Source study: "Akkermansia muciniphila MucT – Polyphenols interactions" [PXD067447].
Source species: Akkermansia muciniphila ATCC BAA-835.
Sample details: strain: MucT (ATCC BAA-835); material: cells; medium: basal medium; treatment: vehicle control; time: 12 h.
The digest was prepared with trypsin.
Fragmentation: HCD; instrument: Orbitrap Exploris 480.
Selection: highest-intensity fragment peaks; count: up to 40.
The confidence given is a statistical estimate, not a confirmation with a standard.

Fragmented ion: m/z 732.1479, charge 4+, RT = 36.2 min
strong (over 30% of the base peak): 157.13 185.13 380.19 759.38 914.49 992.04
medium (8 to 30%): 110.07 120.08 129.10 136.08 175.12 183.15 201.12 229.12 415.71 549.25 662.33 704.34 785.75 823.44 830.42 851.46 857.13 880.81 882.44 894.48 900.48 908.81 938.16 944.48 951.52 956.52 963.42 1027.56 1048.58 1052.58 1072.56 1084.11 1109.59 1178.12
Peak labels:
110.07	imm. H
120.08	imm. F
157.13	a(2)
175.12	y(1)
185.13	b(2)
380.19	y(6)(2+)
415.71	y(7)(2+)
549.25	y(4)
662.33	y(5)
759.38	y(6)
785.75	y(20)(3+)
823.44	y(21)(3+)
830.42	y(7)
857.13	y(22)(3+)
880.81	y(23)(3+)
914.49	y(24)(3+)
938.16	y(25)(3+)
951.52	y(16)(2+)
992.04	b(18)(2+)
1048.58	b(19)(2+)
1052.58	y(18)(2+)
1072.56	y(9)
1084.11	b(20)(2+)
1109.59	y(19)(2+)
1178.12	y(20)(2+)
Leading candidate: LATATIHNTTAVKRLFDEIAPLC(pam)AER, moderate